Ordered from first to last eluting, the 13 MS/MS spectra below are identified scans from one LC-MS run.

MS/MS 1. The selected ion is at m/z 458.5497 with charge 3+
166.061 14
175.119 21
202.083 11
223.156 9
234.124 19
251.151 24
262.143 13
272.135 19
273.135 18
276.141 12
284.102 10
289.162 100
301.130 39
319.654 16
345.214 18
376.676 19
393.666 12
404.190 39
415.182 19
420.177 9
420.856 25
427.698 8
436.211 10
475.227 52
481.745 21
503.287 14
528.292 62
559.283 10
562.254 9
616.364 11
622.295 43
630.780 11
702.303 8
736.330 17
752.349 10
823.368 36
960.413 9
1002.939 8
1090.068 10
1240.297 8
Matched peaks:
ion	m/z
y1+	175.119
SN internal	202.083
a2+	223.156
b2+	251.151
y2-NH3+	272.135
HY-CO internal	273.135
b4++	276.141
y2+	289.162
HY internal	301.130
b5++	319.654
b6++	376.676
y3+	404.190
y10+++	420.856
y4+	475.227
y9++	562.254
y5+	622.295
y10++	630.780
y6+	736.330
b6+	752.349
y7+	823.368
Best match: LHYHSNFADNR
Reliability: 99%
Precursor error: +0.0 ppm
Share of listed intensity explained: 64%
Bond coverage: 9 of 10
Measured neutral mass: 1372.627 Da

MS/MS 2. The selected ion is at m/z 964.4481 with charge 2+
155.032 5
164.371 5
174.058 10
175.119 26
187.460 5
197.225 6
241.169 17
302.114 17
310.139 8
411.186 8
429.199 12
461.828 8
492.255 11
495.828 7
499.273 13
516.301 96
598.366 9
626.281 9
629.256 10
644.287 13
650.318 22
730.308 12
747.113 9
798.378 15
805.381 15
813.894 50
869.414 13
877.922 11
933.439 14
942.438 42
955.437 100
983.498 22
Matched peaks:
ion	m/z
b1+	174.058
y1+	175.119
b2+	302.114
PTET internal	429.199
y9++	492.255
y4-NH3+	499.273
y4+	516.301
b5+	629.256
PTETSQ internal	644.287
y12++	650.318
b6+	730.308
y7-NH3+	798.378
y15-NH3++	805.381
y15++	813.894
y8-NH3+	869.414
y16++	877.922
p-H2O++	955.437
y9+	983.498
Best match: (ac)-MQPTETSQPAPSDQGRR
Reliability: 90%
Precursor error: -1.9 ppm
Share of listed intensity explained: 76%
Bond coverage: 7 of 16
Measured neutral mass: 1926.882 Da

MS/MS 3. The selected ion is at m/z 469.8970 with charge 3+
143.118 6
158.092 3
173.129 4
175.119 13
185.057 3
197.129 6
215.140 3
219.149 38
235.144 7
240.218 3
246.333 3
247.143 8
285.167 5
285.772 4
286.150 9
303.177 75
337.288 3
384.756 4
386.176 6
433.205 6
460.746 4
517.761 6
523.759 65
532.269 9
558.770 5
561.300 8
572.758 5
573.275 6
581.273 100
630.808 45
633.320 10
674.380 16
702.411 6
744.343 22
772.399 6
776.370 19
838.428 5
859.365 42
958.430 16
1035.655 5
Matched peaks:
ion	m/z
y1-NH3+	158.092
y1+	175.119
a2+	219.149
b2+	247.143
y2-H2O+	285.167
y2-NH3+	286.150
y2+	303.177
DNR internal	386.176
y8++	523.759
y9-NH3++	572.758
y9++	581.273
y10++	630.808
y6+	776.370
Best match: FVDNRPFNDQR
Reliability: 99%
Precursor error: +0.0 ppm
Share of listed intensity explained: 64%
Bond coverage: 6 of 10
Measured neutral mass: 1406.669 Da

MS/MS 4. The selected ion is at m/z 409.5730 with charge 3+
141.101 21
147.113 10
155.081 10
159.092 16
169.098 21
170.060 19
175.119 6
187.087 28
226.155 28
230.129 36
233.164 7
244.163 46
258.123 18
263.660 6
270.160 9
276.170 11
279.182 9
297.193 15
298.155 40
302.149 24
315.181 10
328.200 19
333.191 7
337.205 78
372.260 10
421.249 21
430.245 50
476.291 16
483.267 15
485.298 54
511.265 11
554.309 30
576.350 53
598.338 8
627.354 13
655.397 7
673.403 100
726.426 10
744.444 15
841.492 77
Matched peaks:
ion	m/z
PA-CO internal	141.101
y1+	147.113
PG internal	155.081
W immonium	159.092
PA internal	169.098
y2-H2O+	226.155
a2+	230.129
y2+	244.163
b2+	258.123
FK internal	276.170
KPA internal	297.193
PGF internal	302.149
WK internal	315.181
GFK internal	333.191
y6++	337.205
y3+	372.260
y8++	421.249
PGFK internal	430.245
b4+	483.267
y9++	485.298
b5+	554.309
y5+	576.350
PAPGFK internal	598.338
y6+	673.403
y7+	744.444
y8+	841.492
Best match: AWKPAPGFKPK
Reliability: 99%
Precursor error: +0.0 ppm
Share of listed intensity explained: 80%
Bond coverage: 8 of 10
Measured neutral mass: 1225.697 Da

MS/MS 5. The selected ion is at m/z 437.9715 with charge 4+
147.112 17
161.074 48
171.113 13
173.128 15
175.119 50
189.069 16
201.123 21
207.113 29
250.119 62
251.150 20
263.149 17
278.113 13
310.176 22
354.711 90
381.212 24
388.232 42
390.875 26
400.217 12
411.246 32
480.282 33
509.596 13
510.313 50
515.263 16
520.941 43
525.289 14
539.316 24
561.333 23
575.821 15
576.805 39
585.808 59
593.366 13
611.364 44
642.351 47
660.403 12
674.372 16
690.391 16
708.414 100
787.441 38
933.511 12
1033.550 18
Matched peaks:
ion	m/z
a2+	161.074
TV-CO internal	173.128
y1+	175.119
b2+	189.069
TV internal	201.123
NY-CO internal	250.119
LH internal	251.150
NY internal	278.113
y6++	354.711
y10+++	390.875
y3+	411.246
y4+	510.313
YLHT internal	515.263
y13+++	520.941
y10-H2O++	576.805
y10++	585.808
y5+	611.364
y11++	642.351
y6+	708.414
y9+	1033.550
Best match: GMNYLHTSHPTVVHR
Reliability: 99%
Precursor error: -0.4 ppm
Share of listed intensity explained: 67%
Bond coverage: 9 of 14
Measured neutral mass: 1747.857 Da

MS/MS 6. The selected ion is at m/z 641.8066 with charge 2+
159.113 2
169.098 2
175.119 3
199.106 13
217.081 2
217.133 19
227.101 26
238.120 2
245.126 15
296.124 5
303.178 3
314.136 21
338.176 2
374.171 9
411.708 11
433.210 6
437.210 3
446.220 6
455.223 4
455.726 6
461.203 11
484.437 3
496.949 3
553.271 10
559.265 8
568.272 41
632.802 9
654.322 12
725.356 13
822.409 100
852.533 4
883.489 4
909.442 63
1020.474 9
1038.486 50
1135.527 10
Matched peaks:
ion	m/z
PA internal	169.098
y1+	175.119
PE-CO internal	199.106
ES internal	217.081
a2+	217.133
PE internal	227.101
b2+	245.126
PES-H2O internal	296.124
y3+	303.178
PES internal	314.136
b3+	374.171
y8++	411.708
a4+	433.210
y9-H2O++	446.220
y9++	455.223
b4+	461.203
y5+	553.271
y11-H2O++	559.265
y11++	568.272
p-H2O++	632.802
y6+	654.322
y7+	725.356
y8+	822.409
y9+	909.442
y10-H2O+	1020.474
y10+	1038.486
y11+	1135.527
Best match: FPESPATSYAGR
Reliability: 99%
Precursor error: -0.2 ppm
Share of listed intensity explained: 94%
Bond coverage: 9 of 11
Measured neutral mass: 1281.599 Da

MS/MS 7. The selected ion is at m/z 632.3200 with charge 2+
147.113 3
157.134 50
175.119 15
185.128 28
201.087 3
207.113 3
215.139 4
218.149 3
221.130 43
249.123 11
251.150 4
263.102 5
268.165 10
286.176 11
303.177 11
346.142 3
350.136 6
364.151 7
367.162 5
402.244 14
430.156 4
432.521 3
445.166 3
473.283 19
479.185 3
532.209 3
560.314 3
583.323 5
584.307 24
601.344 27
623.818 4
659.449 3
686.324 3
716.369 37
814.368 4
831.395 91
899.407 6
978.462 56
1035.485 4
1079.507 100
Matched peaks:
ion	m/z
a2+	157.134
y1+	175.119
b2+	185.128
IT internal	215.139
TF-CO internal	221.130
TF internal	249.123
FD internal	263.102
b3-H2O+	268.165
b3+	286.176
y2+	303.177
TFD-H2O internal	346.142
TFD internal	364.151
y3+	402.244
DDQA internal	430.156
y4+	473.283
y5+	601.344
y6+	716.369
y7-NH3+	814.368
y7+	831.395
y8+	978.462
y9+	1079.507
Best match: AITFDDQAVQR
Reliability: 99%
Precursor error: -0.1 ppm
Share of listed intensity explained: 86%
Bond coverage: 9 of 10
Measured neutral mass: 1262.625 Da

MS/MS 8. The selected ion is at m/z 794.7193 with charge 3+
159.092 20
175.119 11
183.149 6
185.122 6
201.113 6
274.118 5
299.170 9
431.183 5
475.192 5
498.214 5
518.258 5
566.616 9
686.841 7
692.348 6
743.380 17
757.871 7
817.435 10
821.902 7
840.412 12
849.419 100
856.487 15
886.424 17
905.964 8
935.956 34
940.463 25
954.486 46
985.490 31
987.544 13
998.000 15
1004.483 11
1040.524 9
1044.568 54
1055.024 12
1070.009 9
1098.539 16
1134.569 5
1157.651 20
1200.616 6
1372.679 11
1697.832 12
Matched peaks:
ion	m/z
W immonium	159.092
y1+	175.119
b2+	274.118
b4+	475.192
y4+	518.258
y12++	686.841
y13++	743.380
y15-H2O++	840.412
y15++	849.419
y7+	856.487
y16++	905.964
y17++	954.486
y18++	998.000
y19++	1055.024
y20++	1098.539
y10+	1200.616
y12+	1372.679
y15+	1697.832
Best match: WSNSPLPDLGDENTPLKEVDR
Reliability: 90%
Precursor error: -5.8 ppm
Share of listed intensity explained: 51%
Bond coverage: 12 of 20
Measured neutral mass: 2381.136 Da

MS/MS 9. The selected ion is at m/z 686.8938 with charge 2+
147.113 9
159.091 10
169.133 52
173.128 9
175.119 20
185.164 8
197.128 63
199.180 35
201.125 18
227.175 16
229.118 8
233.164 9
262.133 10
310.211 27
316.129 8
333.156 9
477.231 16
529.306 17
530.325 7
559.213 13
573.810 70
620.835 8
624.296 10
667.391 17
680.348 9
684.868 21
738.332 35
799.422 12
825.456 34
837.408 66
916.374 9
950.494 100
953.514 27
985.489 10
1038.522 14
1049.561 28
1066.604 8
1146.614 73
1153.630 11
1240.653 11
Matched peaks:
ion	m/z
y1+	147.113
PV-CO internal	169.133
PV internal	197.128
a2+	199.180
b2+	227.175
LPV internal	310.211
y4+	477.231
y10++	573.810
y5+	624.296
y7+	837.408
y8+	950.494
y9+	1049.561
y10+	1146.614
Best match: ILPVIVNFSQDK
Reliability: 99%
Precursor error: -2.3 ppm
Share of listed intensity explained: 60%
Bond coverage: 7 of 11
Measured neutral mass: 1371.773 Da

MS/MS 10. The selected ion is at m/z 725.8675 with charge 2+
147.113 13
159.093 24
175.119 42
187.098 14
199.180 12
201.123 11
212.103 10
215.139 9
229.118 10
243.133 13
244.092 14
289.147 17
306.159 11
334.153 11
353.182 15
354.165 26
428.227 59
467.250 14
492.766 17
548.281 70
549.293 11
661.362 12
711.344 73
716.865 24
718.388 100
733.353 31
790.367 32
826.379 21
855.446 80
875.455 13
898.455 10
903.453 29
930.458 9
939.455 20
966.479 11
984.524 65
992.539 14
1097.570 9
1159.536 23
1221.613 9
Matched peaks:
ion	m/z
y1+	175.119
EL-CO internal	215.139
EL internal	243.133
b3+	354.165
y7++	428.227
b4+	467.250
y4+	548.281
y9++	549.293
y5+	661.362
p-H2O++	716.865
y6+	718.388
b6+	733.353
b7+	790.367
y7+	855.446
a8+	875.455
b8+	903.453
y8-H2O+	966.479
y9+	1097.570
Best match: (pyro)-QELLEHGLPFER
Reliability: 99%
Precursor error: -3.3 ppm
Share of listed intensity explained: 58%
Bond coverage: 7 of 11
Measured neutral mass: 1449.720 Da

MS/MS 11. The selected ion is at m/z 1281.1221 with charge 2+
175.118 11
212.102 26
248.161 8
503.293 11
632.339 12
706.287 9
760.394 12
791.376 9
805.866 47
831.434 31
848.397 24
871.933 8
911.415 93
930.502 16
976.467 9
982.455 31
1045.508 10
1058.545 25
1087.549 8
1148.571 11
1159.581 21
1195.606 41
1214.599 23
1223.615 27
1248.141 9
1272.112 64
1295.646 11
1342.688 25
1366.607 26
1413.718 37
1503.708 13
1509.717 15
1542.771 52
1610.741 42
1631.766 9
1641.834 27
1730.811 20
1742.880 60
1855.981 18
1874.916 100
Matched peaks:
ion	m/z
y1+	175.118
y4+	503.293
y5+	632.339
b8+	706.287
y6+	760.394
y7+	831.434
y15++	871.933
y8+	930.502
y9+	1058.545
y20++	1087.549
y22++	1159.581
y10+	1195.606
y23-H2O++	1214.599
y23++	1223.615
p-H2O++	1272.112
y11+	1342.688
b14+	1366.607
y12+	1413.718
b15+	1503.708
y13+	1542.771
b16+	1631.766
y14+	1641.834
b17+	1730.811
y15+	1742.880
y16+	1855.981
Best match: DQSGGGGFITVEAFHQVAQETNIR
Reliability: 99%
Precursor error: -0.4 ppm
Share of listed intensity explained: 58%
Bond coverage: 17 of 23
Measured neutral mass: 2560.230 Da

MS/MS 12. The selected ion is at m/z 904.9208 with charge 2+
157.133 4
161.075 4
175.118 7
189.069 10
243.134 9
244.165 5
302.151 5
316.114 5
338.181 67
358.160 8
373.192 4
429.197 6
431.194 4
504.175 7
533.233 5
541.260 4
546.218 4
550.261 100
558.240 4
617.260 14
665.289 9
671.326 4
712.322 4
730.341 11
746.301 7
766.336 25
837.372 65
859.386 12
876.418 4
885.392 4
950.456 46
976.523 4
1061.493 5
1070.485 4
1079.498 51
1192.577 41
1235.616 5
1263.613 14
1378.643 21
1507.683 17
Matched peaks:
ion	m/z
a2+	161.075
y1+	175.118
b2+	189.069
IE internal	243.134
b3+	302.151
EDA internal	316.114
y2+	338.181
IED internal	358.160
IEDA internal	429.197
b4+	431.194
y4-NH3+	533.233
b5+	546.218
y4+	550.261
b6+	617.260
y5+	665.289
b7+	730.341
y6+	766.336
y7+	837.372
b8+	859.386
y15++	876.418
y8+	950.456
y9-H2O+	1061.493
y9+	1079.498
y10+	1192.577
y11+	1263.613
y12+	1378.643
y13+	1507.683
Best match: GMIEDALEIATDPDYR
Reliability: 99%
Precursor error: -1.5 ppm
Share of listed intensity explained: 90%
Bond coverage: 14 of 15
Measured neutral mass: 1807.827 Da

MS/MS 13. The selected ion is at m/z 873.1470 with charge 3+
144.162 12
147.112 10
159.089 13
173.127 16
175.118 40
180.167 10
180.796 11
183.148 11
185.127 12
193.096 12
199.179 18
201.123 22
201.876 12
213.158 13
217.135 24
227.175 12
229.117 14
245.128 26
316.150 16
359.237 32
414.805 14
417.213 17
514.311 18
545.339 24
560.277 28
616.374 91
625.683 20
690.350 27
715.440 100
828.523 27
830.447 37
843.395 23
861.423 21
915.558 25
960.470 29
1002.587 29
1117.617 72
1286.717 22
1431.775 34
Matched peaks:
ion	m/z
LS-CO internal	173.127
y1+	175.118
AL internal	185.127
LL-CO internal	199.179
LS internal	201.123
VL internal	213.158
a2+	217.135
LL internal	227.175
LD internal	229.117
b2+	245.128
TDV internal	316.150
y3+	359.237
y5+	545.339
b5+	560.277
y6+	616.374
y7+	715.440
y8+	828.523
b8-H2O+	843.395
b8+	861.423
y9+	915.558
b9+	960.470
y10+	1002.587
y11+	1117.617
y15+	1431.775
Best match: LMTDVPFGVLLSGGLDSSLVASVALR
Reliability: 99%
Precursor error: -0.2 ppm
Share of listed intensity explained: 75%
Bond coverage: 14 of 25
Measured neutral mass: 2616.419 Da

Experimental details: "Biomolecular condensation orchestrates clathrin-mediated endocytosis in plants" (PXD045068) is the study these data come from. The sample was taken from Arabidopsis thaliana. The sample: strain: PSB-D; material: cell suspension culture. Digestion enzyme: trypsin. Instrument = Q Exactive.